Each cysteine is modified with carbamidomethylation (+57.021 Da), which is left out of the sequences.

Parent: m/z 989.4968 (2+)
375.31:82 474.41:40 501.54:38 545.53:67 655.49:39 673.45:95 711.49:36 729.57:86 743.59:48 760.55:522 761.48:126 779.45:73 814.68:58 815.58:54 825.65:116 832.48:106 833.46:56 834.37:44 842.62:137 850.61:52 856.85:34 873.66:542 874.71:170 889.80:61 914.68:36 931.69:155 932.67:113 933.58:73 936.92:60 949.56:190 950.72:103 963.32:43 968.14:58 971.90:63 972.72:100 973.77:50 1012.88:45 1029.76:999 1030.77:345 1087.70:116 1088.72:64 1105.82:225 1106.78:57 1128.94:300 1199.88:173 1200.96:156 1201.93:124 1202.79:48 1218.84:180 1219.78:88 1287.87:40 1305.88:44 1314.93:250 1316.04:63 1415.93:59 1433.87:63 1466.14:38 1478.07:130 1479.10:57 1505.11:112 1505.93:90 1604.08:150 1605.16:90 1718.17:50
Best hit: SLNDAYDAVGVISQAVNNK
Match confidence: very high
Elemental formula: C84H136N24O31 | Calculated mass: 1976.9803 Da | Matched intensity: 81% | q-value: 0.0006 | Precursor neutral mass: 1976.979 Da | Cleavage: one end was not made by the enzyme
Marked peaks: y3 +NNK at 375.31 | y4 +V at 474.41 | y5 +A at 545.53 | y6 +Q at 673.45 | y7 +S at 760.55 | y8 +I at 873.66 | y9 +V at 972.72 | y10 +G at 1029.76 | y11 +V at 1128.94 | y12 +A at 1199.88 | y13 +D at 1314.93 | y14 +Y at 1478.07 | y17 2+ +NDA at 889.80 | b5 at 501.54 | b7 +YD at 779.45 | b8 +A at 850.61 | b9 +V at 949.56 | b11 +GV at 1105.82 | b12 +I at 1218.84 | b13 +S at 1305.88 | b14 +Q at 1433.87 | b15 +A at 1505.11 | b16 +V at 1604.08 | b17 +N at 1718.17 | y6-H2O at 655.49 | y7-NH3 at 743.59 | y10-NH3 at 1012.88 | b8-H2O at 832.48 | b9-H2O at 931.69 | b11-H2O at 1087.70 | b13-H2O at 1287.87 | b14-H2O at 1415.93 | y8 isotope at 874.71 | b9 isotope at 950.72 | y9 isotope at 973.77 | y10 isotope at 1030.77 | b11 isotope at 1106.78 | y12 isotope at 1200.96 | b12 isotope at 1219.78 | y13 isotope at 1316.04 | y14 isotope at 1479.10 | b15 isotope at 1505.93 | b16 isotope at 1605.16

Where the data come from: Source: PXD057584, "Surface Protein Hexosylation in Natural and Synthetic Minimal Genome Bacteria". The study's record names Mycoplasmoides genitalium G37 and Mycoplasma mycoides subsp. capri str. GM12. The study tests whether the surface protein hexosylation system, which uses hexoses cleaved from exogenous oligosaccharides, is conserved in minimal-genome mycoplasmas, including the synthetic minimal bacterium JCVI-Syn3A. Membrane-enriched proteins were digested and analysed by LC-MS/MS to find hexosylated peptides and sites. Conditions of this sample: strain: JCVI-Syn3A; material: membrane-enriched cell fraction; genotype: synthetic minimal genome; medium: SP4 medium with 3 mg/mL maltose; time: stationary phase; extract: trypsin/Lys-C digest, C18 cleanup. Protease for the digest: trypsin. Instrument used: LTQ Orbitrap Velos Pro. Low-resolution MS/MS; allow 0.5 m/z on fragment masses.